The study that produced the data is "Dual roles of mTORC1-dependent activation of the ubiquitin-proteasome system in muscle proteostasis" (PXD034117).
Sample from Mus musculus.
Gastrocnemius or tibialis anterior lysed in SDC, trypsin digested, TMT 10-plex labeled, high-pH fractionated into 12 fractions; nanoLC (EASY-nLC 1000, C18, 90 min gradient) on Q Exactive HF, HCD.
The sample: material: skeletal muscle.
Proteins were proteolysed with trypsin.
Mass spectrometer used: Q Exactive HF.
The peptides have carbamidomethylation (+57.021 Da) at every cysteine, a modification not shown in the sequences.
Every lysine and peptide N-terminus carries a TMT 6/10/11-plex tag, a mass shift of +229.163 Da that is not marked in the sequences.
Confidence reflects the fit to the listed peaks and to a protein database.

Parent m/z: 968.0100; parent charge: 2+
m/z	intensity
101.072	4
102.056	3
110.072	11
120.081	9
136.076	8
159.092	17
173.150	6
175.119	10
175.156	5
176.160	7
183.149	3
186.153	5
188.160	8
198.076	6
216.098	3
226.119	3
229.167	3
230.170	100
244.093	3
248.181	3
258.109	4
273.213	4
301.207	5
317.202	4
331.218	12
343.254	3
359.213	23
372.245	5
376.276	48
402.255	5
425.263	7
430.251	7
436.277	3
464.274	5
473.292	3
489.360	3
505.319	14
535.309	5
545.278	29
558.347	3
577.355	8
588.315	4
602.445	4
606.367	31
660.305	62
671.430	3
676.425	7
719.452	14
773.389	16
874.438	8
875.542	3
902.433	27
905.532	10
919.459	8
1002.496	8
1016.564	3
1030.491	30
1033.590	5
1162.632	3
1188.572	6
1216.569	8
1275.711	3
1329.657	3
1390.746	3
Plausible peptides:
- EADDLEQWITEK (prob. 99%)
Formula: C80[13C]8H137N17[15N]2O29
Theoretical neutral mass: 1934.0039 Da
Explained intensity: 74%
Bond coverage: 11 of 11
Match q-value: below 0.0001
Measured neutral mass: 1934.005 Da
Peak identities: 101.07 = Q immonium | 102.06 = E immonium | 159.09 = W immonium | 230.17 = cleaved tag | 258.11 = int(EQ) | 331.22 = a1 | 359.21 = b1 | 376.28 = y1 | 402.26 = a2 | 430.25 = b2 | 505.32 = y2 | 545.28 = b3 | 606.37 = y3 | 660.31 = b4 | 719.45 = y4 | 773.39 = b5 | 874.44 = a6 | 902.43 = b6 | 905.53 = y5 | 1002.50 = a7 | 1016.56 = y6-NH3 | 1030.49 = b7 | 1033.59 = y6 | 1162.63 = y7 | 1188.57 = a8 | 1216.57 = b8 | 1275.71 = y8 | 1329.66 = b9 | 1390.75 = y9